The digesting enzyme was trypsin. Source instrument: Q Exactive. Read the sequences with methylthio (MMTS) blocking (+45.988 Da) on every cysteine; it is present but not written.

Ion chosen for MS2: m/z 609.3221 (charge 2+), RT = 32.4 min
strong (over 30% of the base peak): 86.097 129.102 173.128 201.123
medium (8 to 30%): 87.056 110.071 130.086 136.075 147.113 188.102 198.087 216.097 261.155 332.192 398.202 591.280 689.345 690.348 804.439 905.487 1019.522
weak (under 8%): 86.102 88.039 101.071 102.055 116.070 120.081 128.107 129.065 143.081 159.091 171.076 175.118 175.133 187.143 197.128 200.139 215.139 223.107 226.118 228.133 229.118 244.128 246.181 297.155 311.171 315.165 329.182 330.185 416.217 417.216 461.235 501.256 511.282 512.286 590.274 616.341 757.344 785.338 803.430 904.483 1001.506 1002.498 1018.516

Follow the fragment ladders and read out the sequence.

Neutral precursor mass: 1216.630 Da, from m/z 609.3221 at charge 2+.

From the C-terminus, the y series, with water plus one proton (19.018) as its origin:
y1 147.113: +128.095 = K
y2 261.155: +114.042 = N
y3 332.192: +71.037 = A
y4 461.235: +129.043 = E
y5 590.274: +129.039 = E
y6 689.345: +99.071 = V
Delta (MH+ - last y): 528.29 = an unassigned stretch

Take a proton (1.007) as the start and read the b series from the N-terminus:
b2 201.123: +200.116 = a gap, perhaps L/I + S, or T + V
b3 315.165: +114.042 = N
b4 416.217: +101.052 = T

The complement of y 689.345 lies 113.08 from b 416.217: L/I

Partial sequence: {200.116}NTLVEEANK. L = Leu or Ile.

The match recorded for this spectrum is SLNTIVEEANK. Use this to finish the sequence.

200.116: SL, 200.116 by calculation
Total: 1216.630 Da calculated, 1216.630 Da from the precursor.

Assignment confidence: 99%
Peak annotations: 147.113 y1; 261.155 y2; 332.192 y3; 461.235 y4; 590.274 y5; 689.345 y6; 201.123 b2; 315.165 b3; 416.217 b4; 129.102 y1-H2O; 130.086 y1-NH3; 244.128 y2-NH3; 297.155 b3-H2O; 398.202 b4-H2O; 511.282 b5-H2O; 173.128 a2; 187.143 int TI-CO; 188.102 int NT-CO; 197.128 int TI-H2O; 198.087 int NT-H2O; 200.139 int LN-CO; 215.139 int TI; 216.097 int NT; 228.133 int LN; 229.118 int VE; 311.171 int LNT-H2O; 329.182 int LNT; 86.097 immonium L/I; 87.056 immonium N; 102.055 immonium E